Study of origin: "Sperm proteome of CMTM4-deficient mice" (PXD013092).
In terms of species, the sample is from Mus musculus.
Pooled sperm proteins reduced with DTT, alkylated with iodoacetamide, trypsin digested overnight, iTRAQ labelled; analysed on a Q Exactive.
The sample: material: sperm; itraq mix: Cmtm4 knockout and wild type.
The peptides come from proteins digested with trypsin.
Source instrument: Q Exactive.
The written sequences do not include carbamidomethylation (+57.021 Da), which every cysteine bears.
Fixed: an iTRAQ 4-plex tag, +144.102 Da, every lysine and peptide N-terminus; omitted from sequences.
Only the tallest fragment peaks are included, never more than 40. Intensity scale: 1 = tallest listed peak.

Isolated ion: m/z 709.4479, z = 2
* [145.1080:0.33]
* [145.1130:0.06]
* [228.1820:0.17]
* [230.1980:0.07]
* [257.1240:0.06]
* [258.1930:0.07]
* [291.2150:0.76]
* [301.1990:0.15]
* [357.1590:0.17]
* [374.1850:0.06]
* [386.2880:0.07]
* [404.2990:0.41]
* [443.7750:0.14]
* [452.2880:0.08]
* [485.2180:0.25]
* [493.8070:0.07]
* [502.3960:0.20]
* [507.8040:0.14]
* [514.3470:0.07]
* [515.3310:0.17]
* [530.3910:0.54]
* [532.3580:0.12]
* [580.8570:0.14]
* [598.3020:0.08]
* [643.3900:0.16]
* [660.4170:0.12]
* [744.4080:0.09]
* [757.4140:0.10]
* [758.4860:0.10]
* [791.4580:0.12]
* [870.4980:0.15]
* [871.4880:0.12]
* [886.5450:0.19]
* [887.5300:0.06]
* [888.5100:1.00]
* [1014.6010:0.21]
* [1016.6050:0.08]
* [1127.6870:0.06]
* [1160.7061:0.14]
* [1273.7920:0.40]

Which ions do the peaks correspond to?
tag ion 145.1080, a1 230.1980, QQ internal 257.1240, b1 258.1930, y1 291.2150, PMQ internal 357.1590, y2-H2O 386.2880, y2 404.2990, b5++ 443.7750, PMQQ internal 485.2180, a2 502.3960, b6++ 507.8040, y3-H2O 514.3470, y3-NH3 515.3310, b2 530.3910, y3 532.3580, y7++ 580.8570, PMQQI internal 598.3020, y4-NH3 643.3900, y4 660.4170, b4 758.4860, y5 791.4580, y6-NH3 871.4880, b5 886.5450, y6 888.5100, b6 1014.6010, b7 1127.6870, y7 1160.7061

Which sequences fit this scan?
1. LKPMQQIK (near certain, 99%)